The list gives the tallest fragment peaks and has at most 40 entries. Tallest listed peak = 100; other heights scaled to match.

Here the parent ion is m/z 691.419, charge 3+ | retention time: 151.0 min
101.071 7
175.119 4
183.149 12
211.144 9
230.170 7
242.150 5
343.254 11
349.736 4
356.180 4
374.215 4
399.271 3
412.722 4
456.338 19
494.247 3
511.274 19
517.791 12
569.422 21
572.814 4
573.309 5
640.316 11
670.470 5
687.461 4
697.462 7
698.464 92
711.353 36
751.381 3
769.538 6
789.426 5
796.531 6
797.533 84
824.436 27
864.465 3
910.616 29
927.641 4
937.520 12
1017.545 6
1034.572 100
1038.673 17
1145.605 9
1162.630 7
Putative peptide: [+229.1629]-ILIEVLQPLIAEHQAR (almost certain, 99%)
Modified residues: a TMT 6/10/11-plex tag on the N-terminus
Backbone bonds with an ion: 14 of 15
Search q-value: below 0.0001
From protein: Tryptophan--tRNA ligase, cytoplasmic (WARS1, A0ABI7XNA1)
Protein positions: 438-453
Observed mass: 2071.235 Da
Peak assignments:
101.071 7 immonium Q
175.119 4 y1
183.149 12 int. PL-CO
211.144 9 int. PL
230.170 7 cleaved tag
242.150 5 int. LQ
343.254 11 b1
349.736 4 n/a
356.180 4 y6++
374.215 4 y3
399.271 3 n/a
412.722 4 y7++
456.338 19 b2
494.247 3 y4-NH3
511.274 19 y4
517.791 12 y9++
569.422 21 b3
572.814 4 y10-H2O++
573.309 5 y10-NH3++
640.316 11 y5
670.470 5 a4
687.461 4 n/a
697.462 7 n/a
698.464 92 b4
711.353 36 y6
751.381 3 n/a
769.538 6 a5
789.426 5 n/a
796.531 6 n/a
797.533 84 b5
824.436 27 y7
864.465 3 n/a
910.616 29 b6
927.641 4 n/a
937.520 12 y8
1017.545 6 y9-NH3
1034.572 100 y9
1038.673 17 b7
1145.605 9 y10-NH3
1162.630 7 y10

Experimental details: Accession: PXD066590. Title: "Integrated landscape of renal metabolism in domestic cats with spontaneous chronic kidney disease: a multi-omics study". organism=Felis catus. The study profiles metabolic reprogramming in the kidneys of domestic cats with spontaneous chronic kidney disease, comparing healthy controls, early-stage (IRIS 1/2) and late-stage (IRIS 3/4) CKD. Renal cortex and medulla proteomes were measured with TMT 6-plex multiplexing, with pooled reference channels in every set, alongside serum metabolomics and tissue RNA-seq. Enzyme used for proteolysis: trypsin. Data acquired on Orbitrap Fusion Lumos.